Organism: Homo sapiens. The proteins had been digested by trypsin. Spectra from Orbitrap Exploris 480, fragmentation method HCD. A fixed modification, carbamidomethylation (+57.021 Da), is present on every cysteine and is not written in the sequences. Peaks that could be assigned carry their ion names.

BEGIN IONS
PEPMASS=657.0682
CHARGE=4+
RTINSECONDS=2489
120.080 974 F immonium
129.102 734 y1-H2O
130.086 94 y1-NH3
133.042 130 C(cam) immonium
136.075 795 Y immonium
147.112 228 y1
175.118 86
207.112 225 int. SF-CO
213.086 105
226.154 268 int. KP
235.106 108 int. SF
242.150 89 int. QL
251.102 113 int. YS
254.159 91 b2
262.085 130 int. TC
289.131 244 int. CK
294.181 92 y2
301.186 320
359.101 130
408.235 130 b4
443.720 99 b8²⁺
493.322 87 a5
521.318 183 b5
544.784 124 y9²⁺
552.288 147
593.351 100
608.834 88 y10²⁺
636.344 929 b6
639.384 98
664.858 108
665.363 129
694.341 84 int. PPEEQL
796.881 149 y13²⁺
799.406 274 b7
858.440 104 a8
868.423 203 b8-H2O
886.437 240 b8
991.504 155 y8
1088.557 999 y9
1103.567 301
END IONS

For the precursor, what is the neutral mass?
The m/z less the proton mass (1.00728), all multiplied by 4, is 2624.244 Da.

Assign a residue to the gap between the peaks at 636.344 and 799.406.
The residue matching the gap of 163.062 is tyrosine (Y), residue mass 163.063.

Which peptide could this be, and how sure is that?
RPPGLDYSFDTCKPPEEQLTFK (0.99)